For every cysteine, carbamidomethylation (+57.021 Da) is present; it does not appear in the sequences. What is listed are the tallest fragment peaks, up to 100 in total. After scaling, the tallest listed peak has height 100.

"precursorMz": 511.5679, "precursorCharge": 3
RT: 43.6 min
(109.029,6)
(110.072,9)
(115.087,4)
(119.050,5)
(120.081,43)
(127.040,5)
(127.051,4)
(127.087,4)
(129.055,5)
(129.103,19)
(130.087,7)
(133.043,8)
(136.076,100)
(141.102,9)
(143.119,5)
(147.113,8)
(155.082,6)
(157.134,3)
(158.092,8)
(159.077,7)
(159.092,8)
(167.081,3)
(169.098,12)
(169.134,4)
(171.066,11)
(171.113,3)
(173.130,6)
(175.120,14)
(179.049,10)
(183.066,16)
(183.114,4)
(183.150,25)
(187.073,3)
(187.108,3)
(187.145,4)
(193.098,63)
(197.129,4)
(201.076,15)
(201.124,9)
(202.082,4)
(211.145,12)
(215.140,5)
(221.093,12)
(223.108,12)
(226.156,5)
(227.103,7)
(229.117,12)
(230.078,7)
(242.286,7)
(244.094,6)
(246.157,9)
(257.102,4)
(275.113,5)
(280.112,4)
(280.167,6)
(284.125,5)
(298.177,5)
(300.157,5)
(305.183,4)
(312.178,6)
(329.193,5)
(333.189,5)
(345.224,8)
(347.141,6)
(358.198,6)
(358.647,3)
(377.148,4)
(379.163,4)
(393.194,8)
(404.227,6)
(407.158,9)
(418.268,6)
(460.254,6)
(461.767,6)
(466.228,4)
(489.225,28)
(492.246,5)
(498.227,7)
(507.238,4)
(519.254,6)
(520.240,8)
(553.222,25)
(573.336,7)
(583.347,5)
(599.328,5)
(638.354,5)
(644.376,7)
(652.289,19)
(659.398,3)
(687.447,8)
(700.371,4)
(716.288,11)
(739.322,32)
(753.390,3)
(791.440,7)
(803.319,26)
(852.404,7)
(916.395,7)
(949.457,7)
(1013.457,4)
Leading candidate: GYIDAPLSYCM[+15.9949]AR - 0.99
Modified residues: oxidation on M11 | Theoretical neutral mass: 1531.6799 Da | Mass error: +1.3 ppm | Bond coverage: 9 of 12 | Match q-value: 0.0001 | Observed mass: 1531.682 Da | Order taken from the database: G1-Y2, I3-A5
What each peak is: 133.04 (imm C(cam)); 136.08 (imm Y); 158.09 (y1-NH3+); 175.12 (y1+); 193.10 (a2+); 221.09 (b2+); 246.16 (y2+); 280.17 (PLS-H2O internal); 284.13 (DAP internal); 298.18 (PLS internal); 300.16 (IDA internal); 329.19 (y3-CH4SO+); 358.65 (y5++); 393.19 (y3+); 489.23 (y4-CH4SO+); 492.25 (a5+); 498.23 (y8-H2O++); 507.24 (y8++); 520.24 (b5+); 553.22 (y4+); 652.29 (y5-CH4SO+); 716.29 (y5+); 739.32 (y6-CH4SO+); 803.32 (y6+); 852.40 (y7-CH4SO+); 916.40 (y7+); 949.46 (y8-CH4SO+); 1013.46 (y8+)

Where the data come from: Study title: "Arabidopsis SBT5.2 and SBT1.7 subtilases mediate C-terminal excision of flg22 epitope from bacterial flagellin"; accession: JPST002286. Conditions of this sample: organism: Arabidopsis thaliana; strain: Columbia; material: submerged culture medium; genotype: wild type; medium: B5 liquid medium with 1% sucrose; extract: Lys-C/trypsin digest. The protease used was trypsin. Recorded with HCD fragmentation (instrument: Q Exactive).